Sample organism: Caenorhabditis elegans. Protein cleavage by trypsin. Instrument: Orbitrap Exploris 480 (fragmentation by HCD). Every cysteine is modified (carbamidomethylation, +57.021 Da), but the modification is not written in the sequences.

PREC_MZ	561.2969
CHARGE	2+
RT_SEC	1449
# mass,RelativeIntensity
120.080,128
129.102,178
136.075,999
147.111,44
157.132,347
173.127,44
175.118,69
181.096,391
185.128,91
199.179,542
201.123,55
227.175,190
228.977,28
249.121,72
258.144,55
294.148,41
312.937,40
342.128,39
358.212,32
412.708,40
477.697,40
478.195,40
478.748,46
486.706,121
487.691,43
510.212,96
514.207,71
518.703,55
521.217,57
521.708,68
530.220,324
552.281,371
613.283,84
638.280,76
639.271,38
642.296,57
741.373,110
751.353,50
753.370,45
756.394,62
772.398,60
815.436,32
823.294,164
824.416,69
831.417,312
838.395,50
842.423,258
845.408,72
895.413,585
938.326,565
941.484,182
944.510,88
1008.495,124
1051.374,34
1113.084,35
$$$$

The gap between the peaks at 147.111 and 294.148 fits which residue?
The step is 147.037; methionine (M) with oxidation has residue mass 147.035 and matches it.

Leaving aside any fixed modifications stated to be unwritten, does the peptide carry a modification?
Yes, it has oxidation on M9.

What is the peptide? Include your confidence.
ILGSLQSEM(ox)K
Reliability: very strong

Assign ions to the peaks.
| m/z | ion |
|---|---|
| 895.41 | y8 |
| 199.18 | a2 |
| 552.28 | precursor-H2O++ |
| 831.42 | y8-CH4SO |
| 227.18 | b2 |
| 129.10 | y1-H2O |
| 1008.50 | y9 |
| 510.21 | y4 |
| 638.28 | y5 |
| 258.14 | int(LGS) |
| 751.35 | y6 |
| 838.40 | y7 |
| 147.11 | y1 |
| 294.15 | y2 |

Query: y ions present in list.
y1, y2, y4, y5, y6, y7, y8 and y9.

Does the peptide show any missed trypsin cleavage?
No missed sites.

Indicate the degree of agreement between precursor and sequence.
The calculated value is m/z 561.2972, and the resulting error is -0.5 ppm.